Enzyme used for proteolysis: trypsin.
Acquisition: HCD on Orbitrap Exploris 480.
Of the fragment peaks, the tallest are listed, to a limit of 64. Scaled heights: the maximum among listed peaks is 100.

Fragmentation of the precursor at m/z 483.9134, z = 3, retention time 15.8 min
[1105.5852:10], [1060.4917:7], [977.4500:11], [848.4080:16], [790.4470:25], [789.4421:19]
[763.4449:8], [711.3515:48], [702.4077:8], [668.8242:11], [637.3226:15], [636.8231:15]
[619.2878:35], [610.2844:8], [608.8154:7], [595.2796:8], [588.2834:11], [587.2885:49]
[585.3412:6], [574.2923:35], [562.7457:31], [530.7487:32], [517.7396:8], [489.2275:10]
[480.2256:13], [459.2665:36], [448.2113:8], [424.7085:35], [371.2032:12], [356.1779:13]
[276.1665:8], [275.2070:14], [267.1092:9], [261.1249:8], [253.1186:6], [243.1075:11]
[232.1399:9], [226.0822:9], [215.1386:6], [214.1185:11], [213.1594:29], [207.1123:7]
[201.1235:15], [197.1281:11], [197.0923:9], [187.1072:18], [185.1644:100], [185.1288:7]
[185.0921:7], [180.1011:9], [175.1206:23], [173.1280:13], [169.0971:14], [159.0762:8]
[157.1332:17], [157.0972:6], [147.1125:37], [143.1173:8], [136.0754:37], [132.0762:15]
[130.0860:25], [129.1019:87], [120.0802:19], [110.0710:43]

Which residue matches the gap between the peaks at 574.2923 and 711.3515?
The step is 137.0592; histidine (H) has residue mass 137.0589 and matches it.

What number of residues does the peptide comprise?
Residue count: 13.

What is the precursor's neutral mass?
That works out to 1448.718 Da: (m/z − 1.00728) × 3.

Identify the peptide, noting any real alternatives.
IVIM[Oxidation]EHHDGGIGR - confident, 99%

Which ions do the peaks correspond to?
immonium H (110.0710) | y1 (175.1206) | a2 (185.1644) | b2 (213.1594) | y2 (232.1399) | internal-IM[Oxidation] (261.1249) | internal-EH (267.1092) | y7++ (356.1779) | y8++ (424.7085) | y5 (459.2665) | y9-H2O++ (480.2256) | y9++ (489.2275) | y10-CH4SO++ (530.7487) | y10++ (562.7457) | y6 (574.2923) | y11-CH4SO++ (587.2885) | y11-H2O++ (610.2844) | y11++ (619.2878) | y12-CH4SO++ (636.8231) | y12-CH4SO++ M+1 (637.3226) | y12++ (668.8242) | y7 (711.3515) | y8 (848.4080) | y9 (977.4500) | y10-CH4SO (1060.4917)